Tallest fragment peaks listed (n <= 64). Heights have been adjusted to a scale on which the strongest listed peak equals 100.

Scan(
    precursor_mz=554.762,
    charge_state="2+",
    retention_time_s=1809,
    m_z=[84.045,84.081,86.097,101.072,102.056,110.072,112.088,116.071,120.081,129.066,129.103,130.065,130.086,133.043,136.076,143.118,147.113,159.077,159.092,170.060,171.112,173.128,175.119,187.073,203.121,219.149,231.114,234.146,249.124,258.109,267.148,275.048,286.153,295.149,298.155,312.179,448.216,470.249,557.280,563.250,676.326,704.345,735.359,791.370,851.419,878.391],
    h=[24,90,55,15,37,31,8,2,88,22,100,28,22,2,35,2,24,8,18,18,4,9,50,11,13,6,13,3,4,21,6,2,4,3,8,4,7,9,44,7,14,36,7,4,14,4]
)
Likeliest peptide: AGEFFSSAHR (prob. 99%)
Calculated mass: 1107.5098 Da
Cleavages seen: 7 of 9
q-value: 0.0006
Stretches of unproven order: A1-G2, S7-A8
Peaks accounted for:
y1: 175.12
y2: 312.18
y4: 470.25
y5: 557.28
y6: 704.35
y7: 851.42
b2: 129.07
b3: 258.11
y2-NH3: 295.15
a2: 101.07
imm E-H2O: 84.05
imm E: 102.06
imm H: 110.07
imm R-NH3: 112.09
imm F: 120.08

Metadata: The sample is from Arabidopsis thaliana. The sample: strain: Col-0; material: roots; treatment: naphthyl acetic acid; dose: 5 µM; time: 3 days after treatment (17 days growth); medium: 0.3x Murashige and Skoog, 1% sucrose, liquid; extract: anti-GFP co-immunoprecipitation of crosslinked microsomes. The proteins underwent trypsin digestion. Acquired on Q Exactive.